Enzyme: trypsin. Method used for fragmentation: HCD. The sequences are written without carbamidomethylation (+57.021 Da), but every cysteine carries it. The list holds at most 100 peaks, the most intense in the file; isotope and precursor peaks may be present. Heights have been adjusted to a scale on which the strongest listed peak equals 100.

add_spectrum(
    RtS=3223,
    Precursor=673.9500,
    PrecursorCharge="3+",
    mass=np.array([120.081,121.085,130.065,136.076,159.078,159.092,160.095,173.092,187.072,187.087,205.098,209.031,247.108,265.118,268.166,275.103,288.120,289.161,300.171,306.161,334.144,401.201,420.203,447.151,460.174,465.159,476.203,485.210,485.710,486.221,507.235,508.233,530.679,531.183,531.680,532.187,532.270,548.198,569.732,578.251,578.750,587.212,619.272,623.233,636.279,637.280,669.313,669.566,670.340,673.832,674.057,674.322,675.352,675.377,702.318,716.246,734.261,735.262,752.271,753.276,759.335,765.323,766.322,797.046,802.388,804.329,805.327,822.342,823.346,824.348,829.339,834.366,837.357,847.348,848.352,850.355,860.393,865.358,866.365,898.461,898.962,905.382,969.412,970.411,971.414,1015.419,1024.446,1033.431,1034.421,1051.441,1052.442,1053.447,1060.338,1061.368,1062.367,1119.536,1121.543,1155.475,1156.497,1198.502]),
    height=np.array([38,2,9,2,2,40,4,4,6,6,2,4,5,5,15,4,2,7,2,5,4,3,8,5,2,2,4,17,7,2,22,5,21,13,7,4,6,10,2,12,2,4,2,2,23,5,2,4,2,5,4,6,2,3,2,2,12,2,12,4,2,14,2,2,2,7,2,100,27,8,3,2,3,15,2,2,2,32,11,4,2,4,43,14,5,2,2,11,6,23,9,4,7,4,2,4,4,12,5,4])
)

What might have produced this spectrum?
EYGDTGEIWFGEESMNR
Est. probability: 99%

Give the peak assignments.
immonium F (120.081), immonium F+i (121.085), immonium Y (136.076), int. TG (159.078), immonium W (159.092), immonium W+i (160.095), int. GE (187.072), int. FG (205.098), a2 (265.118), b2-H2O (275.103), int. TGE (288.120), y2 (289.161), int. IW (300.171), int. TGEI (401.201), y3 (420.203), b4-H2O (447.151), b4 (465.159), y8-H2O²⁺ (476.203), y8²⁺ (485.210), y8²⁺+i (485.710), y4 (507.235), b5-H2O (548.198), y9-NH3²⁺ (569.732), y9²⁺ (578.251), y9²⁺+i (578.750), b6 (623.233), y5 (636.279), y5+i (637.280), b7-H2O (734.261), b7-H2O+i (735.262), b7 (752.271), b7+i (753.276), y6 (765.323), y6+i (766.322), y7-H2O (804.329), y7-H2O+i (805.327), y7 (822.342), y7+i (823.346), y7+2i (824.348), b8-H2O (847.348), b8-H2O+i (848.352), b8 (865.358), b8+i (866.365), y8 (969.412), y8+i (970.411), y8+2i (971.414), b9-H2O (1033.431), b9 (1051.441), b9+i (1052.442), b9+2i (1053.447), y9 (1155.475), b10 (1198.502)

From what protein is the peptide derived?
EEF1A lysine methyltransferase 2 (EEF1AKMT2, Q5JPI9), residues 51 to 67.

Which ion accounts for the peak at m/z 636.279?
m/z 636.279 is labelled y5, which refers to the last 5 residues (ESMNR), charge 1+.

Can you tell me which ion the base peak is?
m/z 822.342 is y7: the last 7 residues (GEESMNR), charge 1+.

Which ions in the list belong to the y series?
y2, y3, y4, y5, y6, y7, y8 and y9.